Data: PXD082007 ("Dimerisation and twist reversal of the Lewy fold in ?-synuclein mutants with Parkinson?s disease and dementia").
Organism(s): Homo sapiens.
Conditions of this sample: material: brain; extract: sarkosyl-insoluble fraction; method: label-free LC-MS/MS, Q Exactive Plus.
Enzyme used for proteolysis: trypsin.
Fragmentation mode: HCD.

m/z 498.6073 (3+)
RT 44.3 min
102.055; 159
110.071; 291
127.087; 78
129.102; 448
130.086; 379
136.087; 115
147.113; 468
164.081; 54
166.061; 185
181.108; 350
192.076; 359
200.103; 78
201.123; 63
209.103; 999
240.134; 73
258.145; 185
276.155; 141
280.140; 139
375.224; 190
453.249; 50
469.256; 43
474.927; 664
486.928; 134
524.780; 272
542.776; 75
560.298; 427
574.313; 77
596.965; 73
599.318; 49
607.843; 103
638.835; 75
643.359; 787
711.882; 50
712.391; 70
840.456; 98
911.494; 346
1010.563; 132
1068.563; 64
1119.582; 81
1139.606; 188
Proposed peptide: AHAQLVREVDVEK
Probability: 99%
Formula: C64H108N20O21
Monoisotopic mass: 1492.7998 Da
Share of listed intensity explained: 70%
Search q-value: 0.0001
Protein match: Guanine nucleotide-binding protein G(q) subunit alpha (GNAQ, P50148)
Measured neutral mass: 1492.800 Da
Peak annotations:
147.113 y1
276.155 y2
375.224 y3
607.843 y10^2+
643.359 y11^2+
711.882 y12^2+
474.927 y12^3+
209.103 b2
280.140 b3
453.249 b8^2+
1119.582 b10
560.298 b10^2+
129.102 y1-H2O
130.086 y1-NH3
258.145 y2-H2O
181.108 a2
200.103 int. AQ
102.055 immonium E
110.071 immonium H